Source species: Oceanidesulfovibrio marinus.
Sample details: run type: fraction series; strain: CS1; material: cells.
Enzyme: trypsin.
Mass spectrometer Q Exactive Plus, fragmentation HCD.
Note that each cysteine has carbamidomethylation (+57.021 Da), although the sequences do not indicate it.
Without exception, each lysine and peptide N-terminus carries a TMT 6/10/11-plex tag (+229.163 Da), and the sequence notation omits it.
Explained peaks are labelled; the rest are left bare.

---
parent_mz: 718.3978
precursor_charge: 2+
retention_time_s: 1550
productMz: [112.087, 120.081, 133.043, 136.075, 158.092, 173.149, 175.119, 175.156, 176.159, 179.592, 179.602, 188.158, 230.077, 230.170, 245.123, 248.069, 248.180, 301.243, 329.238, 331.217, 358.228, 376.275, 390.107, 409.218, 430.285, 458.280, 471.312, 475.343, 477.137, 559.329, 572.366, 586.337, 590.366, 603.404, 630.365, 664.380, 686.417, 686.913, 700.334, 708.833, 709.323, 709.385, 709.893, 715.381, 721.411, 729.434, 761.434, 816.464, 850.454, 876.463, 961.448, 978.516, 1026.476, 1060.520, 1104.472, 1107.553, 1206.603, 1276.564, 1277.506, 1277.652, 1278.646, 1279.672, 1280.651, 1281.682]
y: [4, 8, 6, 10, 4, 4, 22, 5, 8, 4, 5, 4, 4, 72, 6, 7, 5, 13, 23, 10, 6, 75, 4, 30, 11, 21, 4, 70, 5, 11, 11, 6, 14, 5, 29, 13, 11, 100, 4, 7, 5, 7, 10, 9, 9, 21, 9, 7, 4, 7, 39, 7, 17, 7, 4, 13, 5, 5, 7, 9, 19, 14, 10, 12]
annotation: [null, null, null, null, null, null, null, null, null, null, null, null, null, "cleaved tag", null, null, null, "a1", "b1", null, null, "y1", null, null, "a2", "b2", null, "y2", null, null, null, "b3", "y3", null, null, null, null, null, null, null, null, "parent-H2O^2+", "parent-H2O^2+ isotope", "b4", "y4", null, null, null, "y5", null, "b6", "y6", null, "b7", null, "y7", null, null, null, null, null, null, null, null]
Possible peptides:
  VEQEMDVK [almost certain]
Modifications: only the fixed ones
Molecular formula: C56[13C]8H108N12[15N]2O20S
Precursor mass error: +1.1 ppm
Matched intensity: 45%
Bonds covered: 7 of 7
Species: Oceanidesulfovibrio marinus
Measured neutral mass: 1434.781 Da
Order not shown by the fragments: none
Likely also present: SLEAVSCNDADGNDVK, 3+, precursor 718.03. Ions: b3 559.329, b4 630.365, b5 729.434, y5 761.434, b6 816.464, y6 876.463